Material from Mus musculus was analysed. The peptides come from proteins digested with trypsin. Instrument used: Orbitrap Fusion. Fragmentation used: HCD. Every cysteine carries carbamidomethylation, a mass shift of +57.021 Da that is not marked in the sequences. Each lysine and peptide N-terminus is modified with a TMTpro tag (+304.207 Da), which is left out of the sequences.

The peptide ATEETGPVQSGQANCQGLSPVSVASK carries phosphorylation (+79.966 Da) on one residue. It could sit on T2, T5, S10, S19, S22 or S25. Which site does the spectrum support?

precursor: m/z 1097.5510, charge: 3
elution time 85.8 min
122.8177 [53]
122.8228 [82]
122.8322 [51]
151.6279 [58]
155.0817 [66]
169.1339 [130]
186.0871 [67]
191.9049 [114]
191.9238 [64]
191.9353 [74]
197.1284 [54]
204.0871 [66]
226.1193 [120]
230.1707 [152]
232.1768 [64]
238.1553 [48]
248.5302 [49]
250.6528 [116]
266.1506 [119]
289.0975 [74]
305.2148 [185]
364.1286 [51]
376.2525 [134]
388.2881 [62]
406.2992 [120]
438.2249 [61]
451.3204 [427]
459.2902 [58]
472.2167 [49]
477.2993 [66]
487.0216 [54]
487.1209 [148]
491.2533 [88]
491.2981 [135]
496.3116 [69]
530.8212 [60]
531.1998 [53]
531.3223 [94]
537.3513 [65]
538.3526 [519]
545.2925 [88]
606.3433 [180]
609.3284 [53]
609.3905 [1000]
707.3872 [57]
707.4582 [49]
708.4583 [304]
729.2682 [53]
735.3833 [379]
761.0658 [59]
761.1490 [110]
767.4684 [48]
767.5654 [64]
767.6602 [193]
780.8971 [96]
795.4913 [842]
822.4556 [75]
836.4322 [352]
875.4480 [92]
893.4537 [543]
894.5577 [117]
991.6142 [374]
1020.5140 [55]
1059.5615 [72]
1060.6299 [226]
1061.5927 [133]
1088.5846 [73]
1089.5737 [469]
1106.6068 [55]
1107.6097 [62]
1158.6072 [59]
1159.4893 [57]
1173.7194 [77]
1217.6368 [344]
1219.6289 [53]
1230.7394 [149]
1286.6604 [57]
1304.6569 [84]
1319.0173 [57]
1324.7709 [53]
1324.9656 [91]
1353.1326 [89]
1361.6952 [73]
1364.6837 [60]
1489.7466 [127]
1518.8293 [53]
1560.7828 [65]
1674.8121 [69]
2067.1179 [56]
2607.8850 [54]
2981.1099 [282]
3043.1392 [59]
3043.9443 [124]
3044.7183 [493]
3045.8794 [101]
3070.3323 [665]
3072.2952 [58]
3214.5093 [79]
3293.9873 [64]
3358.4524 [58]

y5 at 795.4913, y6 at 894.5577 and y7 at 991.6142: consistent with S19, not with S22. Fits S19, not S25: y2 at 538.3526, y3 at 609.3905 and y5 at 795.4913. Supporting ion data: b10 at 1304.6569, b11 at 1361.6952 and b12 at 1489.7466. Fit: S19, not S10. With the modification at S19, the peptide reads ATEETGPVQSGQANCQGLS[Phospho]PVSVASK.

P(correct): 0.99
Annotation: [(451.3204, "y1"), (538.3526, "y2"), (609.3905, "y3"), (708.4583, "y4"), (795.4913, "y5"), (894.5577, "y6"), (991.6142, "y7"), (496.3116, "y7^2+"), (1158.6072, "y8"), (376.2525, "b1"), (477.2993, "b2"), (606.3433, "b3"), (735.3833, "b4"), (836.4322, "b5"), (893.4537, "b6"), (1089.5737, "b8"), (1217.6368, "b9"), (1304.6569, "b10"), (1361.6952, "b11"), (1489.7466, "b12"), (1560.7828, "b13"), (1674.8121, "b14"), (1060.6299, "y8-98"), (530.8212, "y8-98^2+"), (1173.7194, "y9-98"), (1230.7394, "y10-98"), (1518.8293, "y12-98"), (459.2902, "b2-18"), (875.4480, "b6-18"), (1286.6604, "b10-18"), (707.3872, "a4"), (155.0817, "internal GP"), (169.1339, "internal PV-28"), (186.0871, "internal GQ"), (197.1284, "internal PV"), (289.0975, "internal CQ"), (364.1286, "internal S[Phospho]PV"), (305.2148, "whole tag")]